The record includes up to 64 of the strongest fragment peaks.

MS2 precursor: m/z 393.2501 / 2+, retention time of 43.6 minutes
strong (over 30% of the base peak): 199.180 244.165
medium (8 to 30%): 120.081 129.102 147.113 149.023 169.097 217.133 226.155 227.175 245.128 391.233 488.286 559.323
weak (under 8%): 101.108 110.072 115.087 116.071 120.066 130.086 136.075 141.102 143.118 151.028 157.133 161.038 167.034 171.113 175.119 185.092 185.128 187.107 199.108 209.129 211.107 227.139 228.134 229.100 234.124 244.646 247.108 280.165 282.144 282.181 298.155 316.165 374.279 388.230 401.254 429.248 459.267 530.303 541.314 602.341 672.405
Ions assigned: y1 +K = 147.113; y2 +P = 244.165; y3 +F = 391.233; y4 +P = 488.286; y4(2+) = 244.646; y5 +A = 559.323; y5(2+) = 280.165; y6 +L = 672.405; b2 +LL = 227.175; y1-H2O = 129.102; y1-NH3 = 130.086; y2-H2O = 226.155; y2-NH3 = 227.139; a2 = 199.180; int. AP-CO = 141.102; int. LA-CO = 157.133; int. AP = 169.097; int. LA = 185.128; int. PF-CO = 217.133; int. PF = 245.128; int. LAP = 282.181; int. APF = 316.165; int. LAPF = 429.248; imm. K = 101.108; imm. F = 120.081
Sequence: LLAPFPK, probability 99%
Modified residues: none | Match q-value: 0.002 | Cleavage: one end was not made by the enzyme | Residues whose order the peaks leave open: none

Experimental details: Taxon: Synechococcus elongatus PCC 7942 = FACHB-805. The digestion used trypsin. Acquired on Q Exactive.